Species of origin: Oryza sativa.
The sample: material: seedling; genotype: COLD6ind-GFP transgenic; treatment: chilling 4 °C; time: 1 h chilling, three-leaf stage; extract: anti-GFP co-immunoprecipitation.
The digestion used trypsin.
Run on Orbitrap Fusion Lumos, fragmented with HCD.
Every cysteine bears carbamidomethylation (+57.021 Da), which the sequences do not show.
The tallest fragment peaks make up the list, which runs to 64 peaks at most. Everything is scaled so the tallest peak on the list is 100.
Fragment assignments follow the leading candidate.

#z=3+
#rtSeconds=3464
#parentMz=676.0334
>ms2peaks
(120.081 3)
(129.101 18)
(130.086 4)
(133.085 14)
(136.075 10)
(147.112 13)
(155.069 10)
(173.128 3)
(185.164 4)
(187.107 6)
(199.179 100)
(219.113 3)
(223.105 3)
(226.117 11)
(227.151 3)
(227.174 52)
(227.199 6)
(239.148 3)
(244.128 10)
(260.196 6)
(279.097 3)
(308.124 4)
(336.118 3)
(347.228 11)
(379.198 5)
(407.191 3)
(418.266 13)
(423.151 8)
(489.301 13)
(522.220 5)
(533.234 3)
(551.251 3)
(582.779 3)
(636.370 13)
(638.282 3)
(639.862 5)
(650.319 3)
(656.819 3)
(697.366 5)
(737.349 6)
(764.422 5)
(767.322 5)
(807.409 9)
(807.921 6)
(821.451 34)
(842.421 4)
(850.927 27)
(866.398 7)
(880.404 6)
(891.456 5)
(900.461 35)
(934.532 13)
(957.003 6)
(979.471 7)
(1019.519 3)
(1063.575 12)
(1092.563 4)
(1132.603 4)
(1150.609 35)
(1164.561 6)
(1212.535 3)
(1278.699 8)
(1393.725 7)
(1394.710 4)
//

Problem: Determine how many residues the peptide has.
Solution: Its length is 19 residues.

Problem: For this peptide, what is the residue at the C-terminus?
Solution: Lysine, i.e. K.

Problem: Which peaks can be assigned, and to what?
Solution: y1 +K at 147.11 | y2 +I at 260.20 | y3 +S at 347.23 | y4 +A at 418.27 | y5 +A at 489.30 | y6 +F at 636.37 | y7 +Q at 764.42 | y8 +G at 821.45 | y9 +I at 934.53 | y10 +E at 1063.58 | y11 +S at 1150.61 | y12 +K at 1278.70 | y12++ at 639.86 | y13 +D at 1393.73 | y13++ at 697.37 | y15++ +GY at 807.41 | y16++ +S at 850.93 | y17++ +V at 900.46 | y18++ +I at 957.00 | b2 +II at 227.17 | b10 at 1092.56 | y1-H2O at 129.10 | y1-NH3 at 130.09 | y11-H2O at 1132.60 | y16-NH3++ at 842.42 | y17-H2O++ at 891.46 | a2 at 199.18 | internal-VS at 187.11 | internal-FA at 219.11 | internal-DK at 244.13 | internal-YD at 279.10 | internal-SGY at 308.12 | internal-GYD at 336.12 | internal-YDK at 407.19 | internal-SGYD at 423.15 | imm F at 120.08 | imm Y at 136.08

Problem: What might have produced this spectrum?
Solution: IIVSGYDKSEIGQFAASIK
Estimated probability: 0.99
Other contenders: -

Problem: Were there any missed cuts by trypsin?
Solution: 1 altogether: after K8.